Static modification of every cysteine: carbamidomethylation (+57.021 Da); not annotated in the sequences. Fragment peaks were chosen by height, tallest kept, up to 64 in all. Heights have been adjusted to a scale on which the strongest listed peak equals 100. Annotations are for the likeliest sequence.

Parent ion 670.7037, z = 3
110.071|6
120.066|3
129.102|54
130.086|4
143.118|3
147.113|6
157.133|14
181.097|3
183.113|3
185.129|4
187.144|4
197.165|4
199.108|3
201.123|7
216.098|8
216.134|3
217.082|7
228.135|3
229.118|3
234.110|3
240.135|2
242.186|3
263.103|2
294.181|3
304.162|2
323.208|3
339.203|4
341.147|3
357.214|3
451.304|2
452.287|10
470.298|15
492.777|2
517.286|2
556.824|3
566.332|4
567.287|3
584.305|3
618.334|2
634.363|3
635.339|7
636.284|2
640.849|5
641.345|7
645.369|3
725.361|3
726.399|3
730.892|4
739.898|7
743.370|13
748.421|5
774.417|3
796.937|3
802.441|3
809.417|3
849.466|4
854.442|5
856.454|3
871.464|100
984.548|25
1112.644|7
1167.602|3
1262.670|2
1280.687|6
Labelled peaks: no ion series assigned
Match: no confident match
Observed mass: 2009.089 Da

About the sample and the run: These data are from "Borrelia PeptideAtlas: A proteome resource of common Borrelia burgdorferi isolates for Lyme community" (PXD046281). The sample originates from Borreliella burgdorferi. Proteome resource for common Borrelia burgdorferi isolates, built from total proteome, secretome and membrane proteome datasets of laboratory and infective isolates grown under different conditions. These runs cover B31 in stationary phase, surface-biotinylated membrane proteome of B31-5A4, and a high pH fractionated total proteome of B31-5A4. The sample: run type: fraction series; strain: B31-5A4; extract: total proteome, high pH reversed-phase fractionation; fraction: fraction 1.